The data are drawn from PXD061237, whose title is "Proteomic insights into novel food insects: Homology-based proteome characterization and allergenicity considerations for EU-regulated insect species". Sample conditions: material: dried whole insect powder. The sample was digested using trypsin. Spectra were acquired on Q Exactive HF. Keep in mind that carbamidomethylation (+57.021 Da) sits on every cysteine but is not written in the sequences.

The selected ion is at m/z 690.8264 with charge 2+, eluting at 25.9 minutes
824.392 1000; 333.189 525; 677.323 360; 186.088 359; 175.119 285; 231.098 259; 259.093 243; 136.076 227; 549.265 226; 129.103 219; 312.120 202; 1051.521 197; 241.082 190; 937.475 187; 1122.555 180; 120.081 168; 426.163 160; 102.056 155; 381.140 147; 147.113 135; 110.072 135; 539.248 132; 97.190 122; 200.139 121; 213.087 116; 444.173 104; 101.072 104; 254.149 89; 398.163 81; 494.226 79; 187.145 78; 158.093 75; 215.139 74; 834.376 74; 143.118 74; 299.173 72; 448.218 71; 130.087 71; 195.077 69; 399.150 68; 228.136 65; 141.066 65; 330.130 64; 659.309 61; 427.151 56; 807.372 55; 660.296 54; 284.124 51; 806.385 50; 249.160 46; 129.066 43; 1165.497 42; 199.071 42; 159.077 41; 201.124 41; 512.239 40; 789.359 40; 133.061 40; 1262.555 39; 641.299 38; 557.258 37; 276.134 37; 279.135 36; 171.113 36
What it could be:
1. EEANIFQTDGTR (confident, 99%)
Elemental formula: C57H89N17O23
Calculated mass: 1379.6317 Da
Mass error: +4.7 ppm
Explained intensity: 71%
Cleavages seen: 9 of 11
From protein: Pro-phenoloxidase 2 (PPO2, C0LV92)
Protein positions: 168-179
Precursor neutral mass: 1379.638 Da
Order taken from the database: G10-T11
Ion assignments:
immonium Q	101.072
a1	102.056
immonium F	120.081
internal-GT-H2O	141.066
y1-NH3	158.093
internal-GT	159.077
y1	175.119
internal-AN	186.088
internal-NI-CO	200.139
internal-NI	228.136
a2	231.098
b2-H2O	241.082
b2	259.093
internal-FQ	276.134
internal-ANI	299.173
b3-H2O	312.120
b3	330.130
y3	333.189
b4-H2O	426.163
b4-NH3	427.151
b4	444.173
y4	448.218
b5-H2O	539.248
y5	549.265
b5	557.258
y6-H2O	659.309
y6-NH3	660.296
y6	677.323
y7-H2O	806.385
y7-NH3	807.372
y7	824.392
y8	937.475
y9	1051.521
y10	1122.555